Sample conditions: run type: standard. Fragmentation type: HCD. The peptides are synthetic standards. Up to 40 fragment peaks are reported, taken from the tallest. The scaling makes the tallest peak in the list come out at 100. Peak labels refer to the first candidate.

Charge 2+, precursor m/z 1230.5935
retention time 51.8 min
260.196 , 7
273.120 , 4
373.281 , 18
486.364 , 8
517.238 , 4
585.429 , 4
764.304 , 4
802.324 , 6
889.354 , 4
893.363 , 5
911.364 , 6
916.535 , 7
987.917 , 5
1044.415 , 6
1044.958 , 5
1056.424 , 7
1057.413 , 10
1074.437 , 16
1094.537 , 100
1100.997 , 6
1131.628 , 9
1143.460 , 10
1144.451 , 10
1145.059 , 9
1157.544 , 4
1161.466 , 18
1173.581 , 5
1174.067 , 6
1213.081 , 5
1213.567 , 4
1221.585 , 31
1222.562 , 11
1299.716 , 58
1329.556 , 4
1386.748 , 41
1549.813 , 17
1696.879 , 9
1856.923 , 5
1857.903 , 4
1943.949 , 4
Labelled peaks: 260.196 [y2 +IK], 373.281 [y3 +L], 486.364 [y4 +I], 585.429 [y5 +V], 916.535 [y8 +SED], 1131.628 [y10 +SQ], 1299.716 [y12 +PA], 1386.748 [y13 +S], 1549.813 [y14 +Y], 1696.879 [y15 +F], 1856.923 [y16 +C(+57.02)], 1943.949 [y17 +S], 1094.537 [y19^2 +PF], 1145.059 [y20^2 +T], 1173.581 [y21^2 +G], 273.120 [b3 +NGT], 517.238 [b5 +PF], 764.304 [b7 +SC(+57.02)], 911.364 [b8 +F], 1074.437 [b9 +Y], 1161.466 [b10 +S], 1329.556 [b12 +PA], 893.363 [b8-H2O], 1056.424 [b9-H2O], 1057.413 [b9-NH3], 1143.460 [b10-H2O], 1144.451 [b10-NH3], 1221.585 [parent-H2O^2], 802.324 [internal PFSC(+57.02)FY]
Hits:
* NGTPFSC(+57.02)FYSPASQSEDVILIK (prob. 0.99)
Elemental formula: C110H166N26O36S | Share of listed intensity explained: 88% | Cleavages seen: 15 of 21 | Observed mass: 2459.172 Da